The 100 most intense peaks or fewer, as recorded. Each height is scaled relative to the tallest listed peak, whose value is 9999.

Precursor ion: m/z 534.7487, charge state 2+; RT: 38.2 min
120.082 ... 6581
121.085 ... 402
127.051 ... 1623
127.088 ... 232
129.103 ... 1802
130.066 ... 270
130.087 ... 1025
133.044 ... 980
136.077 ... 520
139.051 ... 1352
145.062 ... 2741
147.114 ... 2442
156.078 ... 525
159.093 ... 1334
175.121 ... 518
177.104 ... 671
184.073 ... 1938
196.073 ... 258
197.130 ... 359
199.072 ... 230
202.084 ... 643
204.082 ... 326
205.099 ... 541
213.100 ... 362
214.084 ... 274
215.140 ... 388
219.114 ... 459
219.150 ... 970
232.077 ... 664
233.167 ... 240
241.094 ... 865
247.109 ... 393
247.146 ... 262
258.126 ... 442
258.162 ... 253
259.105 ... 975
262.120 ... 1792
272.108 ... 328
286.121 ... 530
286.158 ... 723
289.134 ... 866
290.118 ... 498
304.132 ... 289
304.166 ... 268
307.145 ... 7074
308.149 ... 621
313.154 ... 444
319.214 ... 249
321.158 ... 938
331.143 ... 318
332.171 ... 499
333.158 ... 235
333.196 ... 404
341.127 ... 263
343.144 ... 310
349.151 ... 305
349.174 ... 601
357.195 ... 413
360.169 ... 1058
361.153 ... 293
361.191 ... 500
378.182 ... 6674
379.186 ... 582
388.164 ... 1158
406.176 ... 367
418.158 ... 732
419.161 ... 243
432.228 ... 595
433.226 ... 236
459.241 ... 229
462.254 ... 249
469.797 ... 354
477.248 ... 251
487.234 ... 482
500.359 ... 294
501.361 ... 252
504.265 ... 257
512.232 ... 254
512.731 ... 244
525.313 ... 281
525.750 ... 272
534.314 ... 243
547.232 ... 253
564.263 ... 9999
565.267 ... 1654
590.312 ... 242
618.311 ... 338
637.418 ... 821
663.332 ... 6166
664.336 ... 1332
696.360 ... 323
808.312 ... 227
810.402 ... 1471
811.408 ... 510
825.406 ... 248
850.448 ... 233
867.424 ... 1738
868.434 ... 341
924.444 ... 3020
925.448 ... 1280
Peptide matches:
  GSGGFVWAC[+57.0215]K, very high, 99%
Molecular formula: C48H69N13O13S
Precursor error: -2.8 ppm
Bonds covered: 8 of 9
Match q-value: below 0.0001
Precursor neutral mass: 1067.483 Da
Assigned peaks: 147.114 (y1 +K), 307.145 (y2 +C[+57.0215]), 378.182 (y3 +A), 564.263 (y4 +W), 663.332 (y5 +V), 332.171 (y5^2), 810.402 (y6 +F), 867.424 (y7 +G), 924.444 (y8 +G), 145.062 (b2 +GS), 202.084 (b3 +G), 259.105 (b4 +G), 406.176 (b5 +F), 129.103 (y1-H2O), 130.087 (y1-NH3), 289.134 (y2-H2O), 290.118 (y2-NH3), 361.153 (y3-NH3), 547.232 (y4-NH3), 127.051 (b2-H2O), 184.073 (b3-H2O), 241.094 (b4-H2O), 388.164 (b5-H2O), 487.234 (b6-H2O), 525.750 (parent-H2O^2), 177.104 (int(GF-CO)), 204.082 (int(AC[+57.0215]-CO)), 205.099 (int(GF)), 219.150 (int(FV-CO)), 232.077 (int(AC[+57.0215])), 247.146 (int(FV)), 258.126 (int(WA)), 258.162 (int(VW-CO)), 262.120 (int(GGF)), 286.158 (int(VW)), 304.166 (int(GFV)), 349.151 (int(SGGF)), 357.195 (int(VWA)), 361.191 (int(GGFV)), 418.158 (int(WAC[+57.0215])), 433.226 (int(FVW)), 504.265 (int(FVWA)), 120.082 (imm(F)), 133.044 (imm(C(cam))), 159.093 (imm(W)), 121.085 (imm(F)+i), 308.149 (y2+i), 379.186 (y3+i), 419.161 (int(WAC[+57.0215])+i), 565.267 (y4+i), 664.336 (y5+i), 811.408 (y6+i), 868.434 (y7+i), 925.448 (y8+i)

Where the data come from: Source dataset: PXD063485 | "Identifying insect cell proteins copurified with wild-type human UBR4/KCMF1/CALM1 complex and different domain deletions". Species: Trichoplusia ni. Sample conditions: strain: High Five cells; material: purified recombinant human UBR4/KCMF1/CALM1 complex with copurified insect proteins; extract: HisTrap affinity and size-exclusion purification. The digesting enzyme was trypsin. Mass spectrometer: Orbitrap Exploris 480. Fragmentation method: HCD.